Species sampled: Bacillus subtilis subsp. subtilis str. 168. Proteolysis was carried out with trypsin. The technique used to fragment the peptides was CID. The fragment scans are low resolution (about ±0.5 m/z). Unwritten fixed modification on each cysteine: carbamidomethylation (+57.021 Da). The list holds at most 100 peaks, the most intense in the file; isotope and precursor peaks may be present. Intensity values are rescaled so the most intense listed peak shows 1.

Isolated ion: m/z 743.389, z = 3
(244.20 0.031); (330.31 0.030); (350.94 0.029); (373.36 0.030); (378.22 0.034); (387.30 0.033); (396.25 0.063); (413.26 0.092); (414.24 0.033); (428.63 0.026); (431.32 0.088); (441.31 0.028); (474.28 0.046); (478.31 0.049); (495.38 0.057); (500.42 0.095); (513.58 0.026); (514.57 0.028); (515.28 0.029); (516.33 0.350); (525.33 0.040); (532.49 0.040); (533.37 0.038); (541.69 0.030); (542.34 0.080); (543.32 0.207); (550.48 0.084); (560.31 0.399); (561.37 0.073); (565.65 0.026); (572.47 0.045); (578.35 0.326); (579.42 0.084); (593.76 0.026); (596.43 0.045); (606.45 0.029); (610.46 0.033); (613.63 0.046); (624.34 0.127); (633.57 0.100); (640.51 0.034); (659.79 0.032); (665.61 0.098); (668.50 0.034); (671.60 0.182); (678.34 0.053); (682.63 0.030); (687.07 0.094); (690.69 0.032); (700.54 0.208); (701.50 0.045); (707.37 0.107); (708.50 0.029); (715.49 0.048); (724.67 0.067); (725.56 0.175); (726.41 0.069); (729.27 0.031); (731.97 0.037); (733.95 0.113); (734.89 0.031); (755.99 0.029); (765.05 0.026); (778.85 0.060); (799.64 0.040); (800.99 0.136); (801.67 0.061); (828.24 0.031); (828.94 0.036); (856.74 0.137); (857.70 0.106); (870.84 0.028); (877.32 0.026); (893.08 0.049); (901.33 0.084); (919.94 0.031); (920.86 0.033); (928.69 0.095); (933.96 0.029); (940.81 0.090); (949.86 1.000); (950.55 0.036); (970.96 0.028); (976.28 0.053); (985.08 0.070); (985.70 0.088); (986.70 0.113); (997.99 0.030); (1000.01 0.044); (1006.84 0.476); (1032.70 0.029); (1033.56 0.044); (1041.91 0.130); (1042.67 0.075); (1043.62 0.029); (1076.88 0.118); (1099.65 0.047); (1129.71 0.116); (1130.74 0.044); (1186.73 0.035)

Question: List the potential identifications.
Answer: SENPSITRDVSGEGVQQALLK
Probability: 99%

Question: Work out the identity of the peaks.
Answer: y3 at 373.36, b5 at 515.28, b10++ at 550.48, y5 at 572.47, y18+++ at 633.57, y19+++ at 671.60, b13++ at 687.07, y6 at 700.54, y6 isotope at 701.50, b7 at 729.27, y7 at 799.64, y15++ at 800.99, y8 at 856.74, y17++ at 901.33, b18++ at 928.69, y18-H2O++ at 940.81, y18++ at 949.86, y9 at 985.70, y19++ at 1006.84, b20++ at 1041.91, b10 at 1099.65, y11 at 1129.71, y11 isotope at 1130.74, b11 at 1186.73

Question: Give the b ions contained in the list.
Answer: b5, b7, b10, b11, b13, b18 and b20.

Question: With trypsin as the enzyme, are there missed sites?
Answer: 1: after R8.

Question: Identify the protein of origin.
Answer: ATP-dependent Clp protease ATP-binding subunit ClpX (clpX, P50866), residues 190 to 210.